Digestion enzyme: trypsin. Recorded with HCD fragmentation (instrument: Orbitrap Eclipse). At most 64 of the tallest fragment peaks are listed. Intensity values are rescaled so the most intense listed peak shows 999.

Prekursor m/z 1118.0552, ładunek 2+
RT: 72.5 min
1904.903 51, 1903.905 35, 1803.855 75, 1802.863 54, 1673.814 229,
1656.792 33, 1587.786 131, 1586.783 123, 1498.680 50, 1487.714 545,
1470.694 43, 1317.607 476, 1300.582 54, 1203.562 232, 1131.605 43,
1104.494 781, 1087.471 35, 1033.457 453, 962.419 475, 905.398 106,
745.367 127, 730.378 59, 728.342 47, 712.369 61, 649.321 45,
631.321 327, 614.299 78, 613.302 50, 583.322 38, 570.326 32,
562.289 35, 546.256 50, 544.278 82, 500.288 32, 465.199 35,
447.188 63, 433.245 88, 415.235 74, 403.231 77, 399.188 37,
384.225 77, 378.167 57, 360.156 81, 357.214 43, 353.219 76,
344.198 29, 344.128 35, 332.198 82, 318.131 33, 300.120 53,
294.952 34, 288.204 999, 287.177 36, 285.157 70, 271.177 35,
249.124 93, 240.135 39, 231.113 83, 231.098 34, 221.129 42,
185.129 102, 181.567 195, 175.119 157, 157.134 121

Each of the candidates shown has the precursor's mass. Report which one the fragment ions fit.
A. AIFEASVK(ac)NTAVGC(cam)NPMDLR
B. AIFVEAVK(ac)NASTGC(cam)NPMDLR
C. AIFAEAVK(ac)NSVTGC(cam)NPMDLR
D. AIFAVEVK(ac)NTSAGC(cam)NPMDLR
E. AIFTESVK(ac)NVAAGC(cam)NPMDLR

E = AIFTESVK(ac)NVAAGC(cam)NPMDLR. How many b and y ions match? 10 for A, 10 for B, 10 for C, 11 for D and 22 for E.

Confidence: 0.99
Matched peaks: 157.13 a(2), 175.12 y(1), 185.13 b(2), 221.13 int. FT-CO, 231.10 int. TE, 231.11 int. FT-H2O, 249.12 int. FT, 271.18 y(2)-NH3, 285.16 int. K(ac)N, 288.20 y(2), 300.12 int. TES-H2O, 318.13 int. TES, 332.20 b(3), 344.13 int. PMD, 357.21 int. SVK(ac), 360.16 int. FTE-H2O, 378.17 int. FTE, 384.23 int. VK(ac)N, 403.23 y(3), 415.24 b(4)-H2O, 433.25 b(4), 465.20 int. FTES, 544.28 b(5)-H2O, 562.29 b(5), 614.30 y(5)-NH3, 631.32 y(5), 649.32 b(6), 728.34 y(6)-NH3, 730.38 b(7)-H2O, 745.37 y(6), 905.40 y(7), 962.42 y(8), 1033.46 y(9), 1087.47 y(10)-NH3, 1104.49 y(10), 1131.61 b(10), 1203.56 y(11), 1300.58 y(12)-NH3, 1317.61 y(12), 1470.69 y(13)-NH3, 1487.71 y(13), 1586.78 y(14), 1587.79 y(14) isotope, 1656.79 y(15)-NH3, 1673.81 y(15), 1802.86 y(16), 1803.86 y(16) isotope, 1903.91 y(17), 1904.90 y(17) isotope